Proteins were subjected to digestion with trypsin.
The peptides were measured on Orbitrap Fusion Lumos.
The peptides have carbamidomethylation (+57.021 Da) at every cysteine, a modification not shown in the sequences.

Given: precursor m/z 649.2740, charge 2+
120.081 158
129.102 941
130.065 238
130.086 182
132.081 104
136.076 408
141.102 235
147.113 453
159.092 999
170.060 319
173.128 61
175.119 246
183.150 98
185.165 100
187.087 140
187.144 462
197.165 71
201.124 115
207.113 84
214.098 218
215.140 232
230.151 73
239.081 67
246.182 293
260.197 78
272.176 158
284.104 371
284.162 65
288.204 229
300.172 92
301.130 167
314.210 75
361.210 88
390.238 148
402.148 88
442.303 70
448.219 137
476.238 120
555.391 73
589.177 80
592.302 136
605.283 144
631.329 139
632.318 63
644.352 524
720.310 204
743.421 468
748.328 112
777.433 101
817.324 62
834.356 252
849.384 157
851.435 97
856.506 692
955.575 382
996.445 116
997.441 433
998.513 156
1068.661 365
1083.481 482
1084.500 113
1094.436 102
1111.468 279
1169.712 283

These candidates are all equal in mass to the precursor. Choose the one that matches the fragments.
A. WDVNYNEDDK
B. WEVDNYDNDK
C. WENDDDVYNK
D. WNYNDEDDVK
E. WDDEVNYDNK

Answer: D

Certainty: secure, 99%
Peak labels:
y1-H2O: 129.102
y1-NH3: 130.086
immonium Y: 136.076
y1: 147.113
immonium W: 159.092
y2: 246.182
b2-NH3: 284.104
b2: 301.130
y3: 361.210
y4: 476.238
y5: 605.283
y6: 720.310
y7-NH3: 817.324
y7: 834.356
y9-NH3: 1094.436
y9: 1111.468
Further peaks fit a co-eluting peptide: KTLVLVGAQGVGR (2+, m/z 649.40): y1 175.119, b2 230.151, b4 442.303, b5 555.391, y7 644.352, y8 743.421, y9 856.506, y10 955.575, y11 1068.661, y12 1169.712